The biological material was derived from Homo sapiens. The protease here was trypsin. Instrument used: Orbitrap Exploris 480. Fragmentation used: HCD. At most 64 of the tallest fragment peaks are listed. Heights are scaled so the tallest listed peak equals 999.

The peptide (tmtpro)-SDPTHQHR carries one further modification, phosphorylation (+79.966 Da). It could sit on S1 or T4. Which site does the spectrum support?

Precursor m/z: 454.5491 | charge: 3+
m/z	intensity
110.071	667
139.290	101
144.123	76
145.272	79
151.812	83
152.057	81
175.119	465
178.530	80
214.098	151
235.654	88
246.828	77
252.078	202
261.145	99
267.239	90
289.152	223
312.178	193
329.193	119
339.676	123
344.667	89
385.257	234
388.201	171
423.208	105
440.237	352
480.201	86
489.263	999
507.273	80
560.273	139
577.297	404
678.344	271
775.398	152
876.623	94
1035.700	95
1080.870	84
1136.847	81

y6 2+ at 388.201, y5 at 678.344 and y6 at 775.398 can be matched with the modification on S1, but not with it on T4. The modification is on S1: (tmtpro)-S(ph)DPTHQHR.

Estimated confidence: confident
Interpreted peaks: 110.071: imm H, 175.119: y1, 289.152: y4 2+, 312.178: y2, 339.676: y5 2+, 388.201: y6 2+, 423.208: y3-NH3, 440.237: y3, 489.263: b2-H3PO4, 560.273: y4-NH3, 577.297: y4, 678.344: y5, 775.398: y6